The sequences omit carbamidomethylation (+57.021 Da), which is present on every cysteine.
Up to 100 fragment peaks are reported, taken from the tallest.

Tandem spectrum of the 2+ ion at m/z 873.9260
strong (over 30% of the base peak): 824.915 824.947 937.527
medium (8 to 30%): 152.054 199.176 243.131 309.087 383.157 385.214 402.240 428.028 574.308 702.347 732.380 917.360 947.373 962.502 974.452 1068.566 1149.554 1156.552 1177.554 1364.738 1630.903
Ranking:
- ANVS[+79.9663]QVMHIIGDVAGR - 0.90
Mods: phosphorylation on S4 | Mass error: +5.2 ppm | Share of listed intensity explained: 46% | Cleavages seen: 4 of 15 | Protein's organism: Escherichia coli
Ion assignments:
precursor-H3PO4^2	824.947
y9	937.527
b8	947.373
y10	1068.566
y4-NH3	385.214
y4	402.240
y14-H3PO4^2	732.380
b9-H3PO4	962.502

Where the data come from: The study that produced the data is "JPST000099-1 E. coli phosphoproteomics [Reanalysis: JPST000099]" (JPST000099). Derived from Escherichia coli. Bacterial proteins digested, phosphopeptides enriched with an optimised protocol, analysed by LC-MS/MS on a TripleTOF 5600. Protein digestion was performed with trypsin. Spectra from TripleTOF 5600.